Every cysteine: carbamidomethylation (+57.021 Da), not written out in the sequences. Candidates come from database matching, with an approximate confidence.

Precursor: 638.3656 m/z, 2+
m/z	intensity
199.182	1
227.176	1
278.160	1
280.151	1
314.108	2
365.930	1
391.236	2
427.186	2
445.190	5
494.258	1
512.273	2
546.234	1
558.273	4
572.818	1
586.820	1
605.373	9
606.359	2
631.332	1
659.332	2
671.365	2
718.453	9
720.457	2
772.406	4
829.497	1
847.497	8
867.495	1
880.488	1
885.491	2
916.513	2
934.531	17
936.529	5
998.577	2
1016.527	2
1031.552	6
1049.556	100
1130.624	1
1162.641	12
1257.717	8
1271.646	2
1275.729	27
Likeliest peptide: LLDSEIK(hib)IMK (90%)
Molecular formula: C57H102N12O18S | Precursor error: +0.8 ppm | Cleavages seen: 8 of 9 | Neutral mass: 1274.717 Da | Order not fixed by the main ion series: M9-K10
Fragment annotation:
391.236: y3
605.373: y4
718.453: y5
847.497: y6
934.531: y7
1049.556: y8
1162.641: y9
227.176: b2
558.273: b5
671.365: b6
885.491: b7
998.577: b8
916.513: y7-H2O
1031.552: y8-H2O
572.818: y9-H2O 2+
199.182: a2
1275.729: prec

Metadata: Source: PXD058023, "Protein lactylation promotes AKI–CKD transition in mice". The sample is from Mus musculus. Conditions of this sample: material: kidney. The proteins had been digested by trypsin. Instrument of acquisition: timsTOF Pro. Where isotope peaks gave a fragment's charge, it was converted to its singly charged m/z.